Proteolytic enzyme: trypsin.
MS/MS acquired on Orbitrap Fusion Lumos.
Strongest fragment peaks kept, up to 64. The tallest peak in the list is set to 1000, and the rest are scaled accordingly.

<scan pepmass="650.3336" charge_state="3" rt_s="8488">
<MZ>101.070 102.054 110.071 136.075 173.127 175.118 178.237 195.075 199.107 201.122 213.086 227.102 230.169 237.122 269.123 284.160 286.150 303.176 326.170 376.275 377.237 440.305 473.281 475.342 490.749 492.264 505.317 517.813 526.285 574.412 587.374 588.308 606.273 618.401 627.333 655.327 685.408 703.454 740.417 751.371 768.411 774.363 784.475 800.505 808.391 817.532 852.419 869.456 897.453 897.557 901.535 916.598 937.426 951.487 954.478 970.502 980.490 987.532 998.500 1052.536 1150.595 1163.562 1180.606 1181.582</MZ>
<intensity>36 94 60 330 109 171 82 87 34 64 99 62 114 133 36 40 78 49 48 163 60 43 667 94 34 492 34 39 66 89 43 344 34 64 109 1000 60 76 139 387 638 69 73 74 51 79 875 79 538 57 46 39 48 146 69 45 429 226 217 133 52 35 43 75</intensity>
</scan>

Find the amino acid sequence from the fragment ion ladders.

Taking the precursor at m/z 650.3336 with its charge of 3+, we get a neutral mass of 1947.979 Da.

y series (read from the C-terminus; start 19.018, water plus a proton):
y1 175.118: +156.100 = R
y2 303.176: +128.058 = Q
y4 473.281: +170.105 = tentatively A + V, or G + L/I, order unknown
y5 588.308: +115.027 = D
y6 751.371: +163.063 = Y
y7 852.419: +101.048 = T
y8 951.487: +99.068 = V
y9 1052.536: +101.049 = T
y10 1181.582: +129.046 = E
Subtract the last y ion from the whole peptide (MH+): 767.40 = a gap (residues unknown)

With a proton (1.007) as the starting point, the b ladder from the N-terminus reads:
b1 377.237: +376.230 = F with the terminal +229.16
b2 492.264: +115.027 = D
b3 655.327: +163.063 = Y
b4 768.411: +113.084 = L/I
b5 897.453: +129.042 = E
b6 998.500: +101.047 = T

Sequence with mass gaps: (tmt)-FDYLETVTYD<170.105>QR. Read L as L or I.

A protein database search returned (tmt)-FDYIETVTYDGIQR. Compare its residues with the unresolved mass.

Gap 170.105 -> GI (170.106)
Total: 1947.978 Da calculated, 1947.979 Da from the precursor.

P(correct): 0.99
Annotation:
| m/z | ion |
|---|---|
| 175.12 | y1 |
| 303.18 | y2 |
| 473.28 | y4 |
| 588.31 | y5 |
| 751.37 | y6 |
| 852.42 | y7 |
| 951.49 | y8 |
| 1052.54 | y9 |
| 1181.58 | y10 |
| 377.24 | b1 |
| 492.26 | b2 |
| 655.33 | b3 |
| 768.41 | b4 |
| 897.45 | b5 |
| 998.50 | b6 |
| 286.15 | y2-NH3 |
| 1163.56 | y10-H2O |
| 980.49 | b6-H2O |
| 1180.61 | b8-H2O |
| 627.33 | a3 |
| 740.42 | a4 |
| 869.46 | a5 |
| 970.50 | a6 |
| 173.13 | internal TV-CO |
| 201.12 | internal TV |
| 101.07 | Imm-Q |
| 102.05 | Imm-E |
| 136.08 | Imm-Y |
| 230.17 | intact tag |
Another precursor seems to contribute: (tmt)-C(cam)ESPAYLPWLEK(tmt)/3 at m/z 651.02, with y1 376.28, y2 505.32, b3 606.27, y3 618.40, b5 774.36, y5 901.54, b6 937.43